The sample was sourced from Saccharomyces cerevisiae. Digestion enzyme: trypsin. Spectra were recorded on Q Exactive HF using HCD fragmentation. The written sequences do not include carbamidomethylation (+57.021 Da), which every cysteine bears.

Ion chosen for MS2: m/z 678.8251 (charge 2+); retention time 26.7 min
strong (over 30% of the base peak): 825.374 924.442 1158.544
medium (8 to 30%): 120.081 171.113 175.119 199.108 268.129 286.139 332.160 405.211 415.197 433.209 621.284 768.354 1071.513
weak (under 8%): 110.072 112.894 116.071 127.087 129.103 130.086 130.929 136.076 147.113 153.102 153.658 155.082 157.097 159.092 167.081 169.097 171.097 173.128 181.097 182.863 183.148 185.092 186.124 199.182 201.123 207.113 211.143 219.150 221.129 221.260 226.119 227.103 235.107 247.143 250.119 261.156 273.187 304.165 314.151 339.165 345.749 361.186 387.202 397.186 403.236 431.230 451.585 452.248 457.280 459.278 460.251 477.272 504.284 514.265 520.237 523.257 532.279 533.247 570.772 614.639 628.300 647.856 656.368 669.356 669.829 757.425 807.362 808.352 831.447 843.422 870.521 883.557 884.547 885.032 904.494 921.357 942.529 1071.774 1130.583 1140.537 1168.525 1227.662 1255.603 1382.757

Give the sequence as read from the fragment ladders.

Precursor neutral mass is 1355.636 Da (m/z 678.8251, charge state 2+).

Series: y; read from: C-terminus; start: water plus a proton (19.018):
y1 175.119: +156.101 = R
y2 304.165: +129.046 = E
y3 405.211: +101.046 = T
y4 520.237: +115.026 = D
y5 621.284: +101.047 = T
y6 768.354: +147.070 = F
y7 825.374: +57.020 = G
y8 924.442: +99.068 = V
y9 1071.513: +147.071 = F
y10 1158.544: +87.031 = S
y11 1255.603: +97.059 = P
The gap from the last y ion to the whole peptide (MH+) is 101.04, which corresponds to T

b ladder, starting at 1.007 for a proton, read from the N-terminus:
b2 199.108: +198.101 = a gap, perhaps P + T
b3 286.139: +87.031 = S
b4 433.209: +147.070 = F
b5 532.279: +99.070 = V

The sequence assigned to this spectrum is TPSFVGFTDTER, and its computed mass is 1355.636 Da.

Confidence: 99%
Ions assigned: {"120.081": "imm F", "129.103": "internal VG-CO", "157.097": "internal VG", "167.081": "internal PS-H2O", "171.113": "a2", "175.119": "y1", "181.097": "b2-H2O", "185.092": "internal PS", "199.108": "b2", "207.113": "internal SF-CO", "219.150": "internal FV-CO", "235.107": "internal SF", "247.143": "internal FV", "268.129": "b3-H2O", "286.139": "b3", "304.165": "y2", "314.151": "internal PSF-H2O", "332.160": "internal PSF", "387.202": "y3-H2O", "405.211": "y3", "415.197": "b4-H2O", "431.230": "internal PSFV", "433.209": "b4", "504.284": "a5", "514.265": "b5-H2O", "520.237": "y4", "532.279": "b5", "570.772": "y10-H2O^2+", "621.284": "y5", "628.300": "y11^2+", "768.354": "y6", "807.362": "y7-H2O", "808.352": "y7-NH3", "825.374": "y7", "924.442": "y8", "1071.513": "y9", "1140.537": "y10-H2O", "1158.544": "y10", "1255.603": "y11"}